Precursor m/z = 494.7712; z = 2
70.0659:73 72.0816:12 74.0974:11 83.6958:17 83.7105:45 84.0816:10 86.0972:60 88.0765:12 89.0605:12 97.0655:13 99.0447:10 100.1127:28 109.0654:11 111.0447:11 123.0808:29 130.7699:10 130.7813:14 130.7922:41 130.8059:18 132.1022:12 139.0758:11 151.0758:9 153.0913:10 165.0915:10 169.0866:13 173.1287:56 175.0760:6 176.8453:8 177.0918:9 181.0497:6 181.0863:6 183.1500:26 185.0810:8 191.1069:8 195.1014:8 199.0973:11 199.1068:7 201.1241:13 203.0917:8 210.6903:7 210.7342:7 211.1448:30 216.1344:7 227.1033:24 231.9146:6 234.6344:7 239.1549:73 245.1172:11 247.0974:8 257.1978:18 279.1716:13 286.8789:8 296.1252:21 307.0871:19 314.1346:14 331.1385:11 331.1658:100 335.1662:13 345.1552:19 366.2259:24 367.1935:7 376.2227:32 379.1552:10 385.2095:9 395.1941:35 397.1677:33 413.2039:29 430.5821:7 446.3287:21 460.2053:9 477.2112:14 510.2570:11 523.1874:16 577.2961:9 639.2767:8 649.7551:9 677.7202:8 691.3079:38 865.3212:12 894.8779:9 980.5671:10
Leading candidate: EPSVSIPFL [confident, 99%]
PTMs: none
Elemental formula: C47H73N9O14
Calculated monoisotopic mass: 987.5277 Da
Mass error: +0.2 ppm
Matched intensity: 23%
Backbone bonds with an ion: 6 of 8
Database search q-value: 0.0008
From protein: Centrosomal protein of 170 kDa (CEP170, Q5SW79)
Protein positions: 448-456
Protein's organism: Homo sapiens
Order not shown by the fragments: E1-P2, S5-I6
Fragment matches:
P immonium	70.0659
V immonium	72.0816
L/I immonium	86.0972
y_1	132.1022
a_2	199.1068
b_2	227.1033
y_2	279.1716
b_3-H2O	296.1252
b_3	314.1346
y_3	376.2227
a_4	385.2095
b_4-H2O	395.1941
b_4	413.2039

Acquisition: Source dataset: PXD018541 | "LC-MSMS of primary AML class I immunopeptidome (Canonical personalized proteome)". Sample from Homo sapiens. Sample conditions: material: leukemic blasts; clinical group: acute myeloid leukemia; extract: MHC class I peptides. Keep in mind that nobody digested this sample with a protease before measuring it. Instrument used: Q Exactive HF.